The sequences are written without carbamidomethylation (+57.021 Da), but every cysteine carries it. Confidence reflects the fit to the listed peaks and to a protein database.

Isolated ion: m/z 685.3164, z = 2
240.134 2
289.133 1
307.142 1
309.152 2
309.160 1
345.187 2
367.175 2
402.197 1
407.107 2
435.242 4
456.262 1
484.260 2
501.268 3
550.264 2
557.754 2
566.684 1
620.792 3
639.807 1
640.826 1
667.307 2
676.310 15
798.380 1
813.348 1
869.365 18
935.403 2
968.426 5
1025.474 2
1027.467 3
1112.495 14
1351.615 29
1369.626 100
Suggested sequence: EKSGVGMMDCKK - firm
Chemical formula: C54H96N16O19S3
Mass error: -1.3 ppm
Matched intensity: 76%
From protein: Elongation factor Ts (tsf, B8GWS2)
Order not shown by the fragments: G6-M8, C10-K12
Peak identities: 435.242 is y3 +CKK, 550.264 is y4 +D, 869.365 is y7 +GMM, 968.426 is y8 +V, 1025.474 is y9 +G, 1112.495 is y10 +S, 620.792 is y11^2 +K, 402.197 is b4, 501.268 is b5 +V, 935.403 is b9, 240.134 is b2-H2O, 676.310 is precursor-H2O^2, 1369.626 is precursor, 407.107 is int. MDC

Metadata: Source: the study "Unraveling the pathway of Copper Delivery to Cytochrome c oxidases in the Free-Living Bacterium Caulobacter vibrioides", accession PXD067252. The sample was obtained from Caulobacter vibrioides NA1000. The sample: strain: NA1000; material: whole cells. Cleaved with trypsin. Run on timsTOF Pro.